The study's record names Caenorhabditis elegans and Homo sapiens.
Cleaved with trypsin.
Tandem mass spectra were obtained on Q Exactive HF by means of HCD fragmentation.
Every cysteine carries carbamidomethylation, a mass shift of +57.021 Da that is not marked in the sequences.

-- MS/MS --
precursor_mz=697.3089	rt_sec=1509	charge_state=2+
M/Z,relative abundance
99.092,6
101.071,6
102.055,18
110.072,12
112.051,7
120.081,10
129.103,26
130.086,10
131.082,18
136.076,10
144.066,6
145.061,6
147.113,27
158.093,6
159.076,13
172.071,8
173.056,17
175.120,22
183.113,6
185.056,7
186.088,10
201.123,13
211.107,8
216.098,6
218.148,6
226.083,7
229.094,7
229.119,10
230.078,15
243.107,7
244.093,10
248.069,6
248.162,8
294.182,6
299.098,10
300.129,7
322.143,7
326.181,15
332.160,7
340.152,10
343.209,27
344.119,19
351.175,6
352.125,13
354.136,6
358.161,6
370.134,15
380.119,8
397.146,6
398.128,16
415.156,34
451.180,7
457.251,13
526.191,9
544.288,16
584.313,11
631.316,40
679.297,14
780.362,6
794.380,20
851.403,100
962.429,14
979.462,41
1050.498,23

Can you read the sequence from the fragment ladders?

Precursor: m/z 697.3089; charge: 2+; neutral mass: 1392.603 Da.

y ladder as read from the C-terminus, with water plus a proton (19.018) as the base:
y(n) 343.209: +324.191 = a gap, not read here
y(n) 457.251: +114.042 = N
y(n) 544.288: +87.037 = S
y(n) 631.316: +87.028 = S
y(n) 794.380: +163.064 = Y
y(n) 851.403: +57.023 = G
y(n) 979.462: +128.059 = Q
y(n) 1050.498: +71.036 = A
MH+ exceeds the last y ion by 343.11, corresponding to a gap, not read here

b series, read from the N-terminus, starting from a proton (1.007):
b2 173.056: +172.049 = possibly D + G
b3 230.078: +57.022 = G
b4 344.119: +114.041 = N
b5 415.156: +71.037 = A

The steps fix {172.049}GNAQGYSSN{324.191}, where a mass stands for residues that they leave open.

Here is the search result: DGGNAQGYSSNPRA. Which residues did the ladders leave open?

DG accounts for the 172.049 gap (calc. 172.048).
PRA accounts for the 324.191 gap (calc. 324.191).
Calculated mass 1392.602 Da; observed 1392.603 Da.

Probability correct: 0.99
Annotation: 343.209 [y3] | 457.251 [y4] | 544.288 [y5] | 631.316 [y6] | 794.380 [y7] | 851.403 [y8] | 979.462 [y9] | 1050.498 [y10] | 173.056 [b2] | 230.078 [b3] | 344.119 [b4] | 415.156 [b5] | 326.181 [y3-NH3] | 962.429 [y9-NH3] | 397.146 [b5-H2O] | 398.128 [b5-NH3] | 526.191 [b6-NH3] | 145.061 [a2] | 158.093 [int NA-CO] | 172.071 [int GN] | 186.088 [int NA] | 229.094 [int GGN] | 243.107 [int GNA] | 300.129 [int GGNA] | 101.071 [imm Q] | 136.076 [imm Y]